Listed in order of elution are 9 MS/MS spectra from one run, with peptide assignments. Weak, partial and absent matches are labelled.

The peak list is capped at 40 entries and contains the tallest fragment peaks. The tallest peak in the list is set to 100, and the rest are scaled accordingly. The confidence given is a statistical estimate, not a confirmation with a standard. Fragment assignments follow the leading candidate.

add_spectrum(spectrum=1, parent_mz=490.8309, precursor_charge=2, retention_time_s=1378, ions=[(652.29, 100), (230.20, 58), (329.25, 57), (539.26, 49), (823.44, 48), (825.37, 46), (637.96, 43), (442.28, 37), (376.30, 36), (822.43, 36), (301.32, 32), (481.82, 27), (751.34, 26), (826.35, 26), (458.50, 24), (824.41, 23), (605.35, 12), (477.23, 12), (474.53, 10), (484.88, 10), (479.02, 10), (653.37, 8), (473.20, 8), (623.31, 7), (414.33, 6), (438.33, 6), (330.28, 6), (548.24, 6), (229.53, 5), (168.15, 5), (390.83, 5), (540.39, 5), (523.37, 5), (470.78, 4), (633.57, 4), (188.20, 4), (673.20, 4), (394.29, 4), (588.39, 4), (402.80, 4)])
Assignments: -
Call: unassigned
Precursor neutral mass: 979.647 Da

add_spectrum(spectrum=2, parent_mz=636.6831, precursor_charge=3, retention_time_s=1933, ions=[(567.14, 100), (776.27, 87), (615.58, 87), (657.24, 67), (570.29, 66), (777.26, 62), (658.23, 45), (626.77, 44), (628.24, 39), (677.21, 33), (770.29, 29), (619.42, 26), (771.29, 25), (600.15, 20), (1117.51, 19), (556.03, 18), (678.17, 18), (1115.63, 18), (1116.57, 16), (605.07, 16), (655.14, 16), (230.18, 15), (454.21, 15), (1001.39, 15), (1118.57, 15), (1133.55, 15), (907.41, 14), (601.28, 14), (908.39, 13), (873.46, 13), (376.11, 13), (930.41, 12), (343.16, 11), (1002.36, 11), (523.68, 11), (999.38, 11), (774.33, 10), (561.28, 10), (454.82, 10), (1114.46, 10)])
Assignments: 600.15 y5, 657.24 y6, 770.29 y7, 907.41 y8, 454.21 y8^2, 567.14 y10^2, 677.21 b5, 776.27 b6, 873.46 b7, 1001.39 b8, 570.29 b9^2, 626.77 b10^2, 655.14 b11^2, 1114.46 y10-18, 678.17 b5 13C, 1002.36 b8 13C
Call: [TMT6plex]-SGMTAVPQHLGPSLQR, 90%
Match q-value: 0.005
Protein's organism: Homo sapiens
Precursor neutral mass: 1907.027 Da

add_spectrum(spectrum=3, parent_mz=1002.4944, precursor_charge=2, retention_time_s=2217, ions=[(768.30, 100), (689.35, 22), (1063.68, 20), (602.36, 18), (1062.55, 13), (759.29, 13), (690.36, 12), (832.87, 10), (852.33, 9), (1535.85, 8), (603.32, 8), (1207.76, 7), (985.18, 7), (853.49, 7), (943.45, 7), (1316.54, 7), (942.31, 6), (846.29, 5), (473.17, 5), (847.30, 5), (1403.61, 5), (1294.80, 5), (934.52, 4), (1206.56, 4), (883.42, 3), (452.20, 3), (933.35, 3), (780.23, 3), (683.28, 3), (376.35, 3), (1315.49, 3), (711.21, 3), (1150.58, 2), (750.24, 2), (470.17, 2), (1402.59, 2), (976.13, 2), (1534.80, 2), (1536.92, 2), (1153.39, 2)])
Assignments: -
Call: unknown
Precursor neutral mass: 2002.974 Da

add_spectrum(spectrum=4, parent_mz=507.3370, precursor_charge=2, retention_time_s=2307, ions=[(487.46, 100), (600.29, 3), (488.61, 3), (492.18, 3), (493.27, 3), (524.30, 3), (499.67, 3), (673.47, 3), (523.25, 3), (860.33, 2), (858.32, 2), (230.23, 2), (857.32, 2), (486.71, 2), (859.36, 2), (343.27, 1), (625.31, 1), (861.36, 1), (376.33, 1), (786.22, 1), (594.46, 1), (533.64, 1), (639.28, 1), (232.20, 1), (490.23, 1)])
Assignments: -
Call: no peptide assigned
Precursor neutral mass: 1012.659 Da

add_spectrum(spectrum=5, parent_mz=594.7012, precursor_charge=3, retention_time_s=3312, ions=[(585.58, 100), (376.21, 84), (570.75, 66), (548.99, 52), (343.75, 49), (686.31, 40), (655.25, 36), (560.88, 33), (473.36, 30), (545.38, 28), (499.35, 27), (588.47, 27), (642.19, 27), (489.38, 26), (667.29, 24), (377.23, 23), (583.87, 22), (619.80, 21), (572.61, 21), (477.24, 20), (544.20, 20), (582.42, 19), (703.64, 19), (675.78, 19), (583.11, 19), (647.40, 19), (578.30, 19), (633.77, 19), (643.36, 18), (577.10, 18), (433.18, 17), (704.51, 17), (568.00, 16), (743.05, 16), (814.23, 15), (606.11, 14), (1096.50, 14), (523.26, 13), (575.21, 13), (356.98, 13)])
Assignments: -
Call: unidentified
Precursor neutral mass: 1781.082 Da

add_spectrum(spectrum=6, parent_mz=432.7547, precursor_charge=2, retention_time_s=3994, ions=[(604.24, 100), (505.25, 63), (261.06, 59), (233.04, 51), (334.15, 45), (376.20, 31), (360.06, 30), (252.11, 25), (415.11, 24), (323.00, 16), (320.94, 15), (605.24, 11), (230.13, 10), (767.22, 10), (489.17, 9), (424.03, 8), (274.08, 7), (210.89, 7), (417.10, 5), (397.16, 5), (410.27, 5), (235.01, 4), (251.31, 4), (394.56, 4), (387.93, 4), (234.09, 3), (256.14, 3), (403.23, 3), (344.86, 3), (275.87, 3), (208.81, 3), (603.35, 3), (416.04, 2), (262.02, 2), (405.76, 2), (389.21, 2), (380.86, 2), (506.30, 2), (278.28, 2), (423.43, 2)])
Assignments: -
Call: no peptide assigned
Precursor neutral mass: 863.495 Da

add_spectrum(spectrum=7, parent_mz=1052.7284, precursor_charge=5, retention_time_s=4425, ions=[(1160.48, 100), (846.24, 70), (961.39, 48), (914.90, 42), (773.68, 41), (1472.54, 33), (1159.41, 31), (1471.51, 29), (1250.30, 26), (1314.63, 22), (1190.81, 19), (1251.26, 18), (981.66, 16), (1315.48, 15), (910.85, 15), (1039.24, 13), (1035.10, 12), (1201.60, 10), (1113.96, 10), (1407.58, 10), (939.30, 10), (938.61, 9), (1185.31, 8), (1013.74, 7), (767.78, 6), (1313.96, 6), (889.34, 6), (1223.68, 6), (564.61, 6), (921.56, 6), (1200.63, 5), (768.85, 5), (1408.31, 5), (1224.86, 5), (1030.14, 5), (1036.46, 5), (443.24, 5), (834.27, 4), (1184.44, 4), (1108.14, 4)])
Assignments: -
Call: unknown
Precursor neutral mass: 5258.606 Da

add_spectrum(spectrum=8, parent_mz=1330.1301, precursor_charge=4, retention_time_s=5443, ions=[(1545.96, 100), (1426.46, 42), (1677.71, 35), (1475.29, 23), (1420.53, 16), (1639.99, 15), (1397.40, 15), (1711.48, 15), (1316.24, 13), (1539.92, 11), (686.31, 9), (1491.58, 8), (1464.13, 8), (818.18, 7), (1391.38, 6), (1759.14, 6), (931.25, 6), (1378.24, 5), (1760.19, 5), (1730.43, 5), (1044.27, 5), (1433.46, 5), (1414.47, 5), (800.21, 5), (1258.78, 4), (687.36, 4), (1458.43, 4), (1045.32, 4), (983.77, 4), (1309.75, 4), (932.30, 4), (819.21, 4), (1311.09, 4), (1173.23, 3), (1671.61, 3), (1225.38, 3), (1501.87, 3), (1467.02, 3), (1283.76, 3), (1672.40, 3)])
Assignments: -
Call: not identified
Precursor neutral mass: 5316.491 Da

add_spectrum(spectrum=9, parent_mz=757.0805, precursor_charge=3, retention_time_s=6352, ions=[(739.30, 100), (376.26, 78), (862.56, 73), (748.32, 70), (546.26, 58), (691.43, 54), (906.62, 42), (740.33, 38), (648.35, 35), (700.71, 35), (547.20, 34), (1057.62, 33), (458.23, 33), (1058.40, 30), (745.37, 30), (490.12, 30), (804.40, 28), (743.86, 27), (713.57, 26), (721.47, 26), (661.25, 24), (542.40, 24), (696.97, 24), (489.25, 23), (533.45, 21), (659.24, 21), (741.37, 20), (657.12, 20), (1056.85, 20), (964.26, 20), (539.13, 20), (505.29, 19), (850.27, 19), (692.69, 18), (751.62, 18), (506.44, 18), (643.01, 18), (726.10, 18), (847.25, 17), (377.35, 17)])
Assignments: -
Call: unassigned
Precursor neutral mass: 2268.220 Da

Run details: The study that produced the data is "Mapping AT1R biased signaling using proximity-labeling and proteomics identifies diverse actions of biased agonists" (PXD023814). This sample is of Homo sapiens origin. Digestion was done with trypsin. Spectra were acquired by CID fragmentation. Fragments were measured at unit resolution, so match them within 0.5 m/z.